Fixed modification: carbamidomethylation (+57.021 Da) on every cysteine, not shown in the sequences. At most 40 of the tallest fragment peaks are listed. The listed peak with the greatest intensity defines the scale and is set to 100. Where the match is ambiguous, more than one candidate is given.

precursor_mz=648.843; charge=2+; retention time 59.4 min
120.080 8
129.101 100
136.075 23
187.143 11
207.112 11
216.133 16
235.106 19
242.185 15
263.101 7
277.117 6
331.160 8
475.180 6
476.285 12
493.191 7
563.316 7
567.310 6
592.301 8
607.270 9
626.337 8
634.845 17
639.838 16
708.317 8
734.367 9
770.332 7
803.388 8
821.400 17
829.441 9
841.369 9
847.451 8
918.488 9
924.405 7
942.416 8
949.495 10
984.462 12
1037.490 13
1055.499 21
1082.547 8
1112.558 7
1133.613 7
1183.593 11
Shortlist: no peptide assigned

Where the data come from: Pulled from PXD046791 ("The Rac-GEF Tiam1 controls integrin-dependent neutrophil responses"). Species of origin: Mus musculus. GST-Rac1-G15A pull-down on glutathione beads from fMLP-treated neutrophils; short SDS-PAGE, in-gel trypsin digestion, high-pH reversed-phase fractionation into four fractions (Oasis HLB tips); nanoLC-MS/MS on Orbitrap with FAIMS-Pro. The sample: material: neutrophils; treatment: fMLP; bait GST-Rac1-G15A; extract: GST-Rac1-G15A pull-down, high-pH reversed-phase fractions. Protein cleavage by trypsin. Instrument = Orbitrap Fusion Lumos; fragmentation = HCD.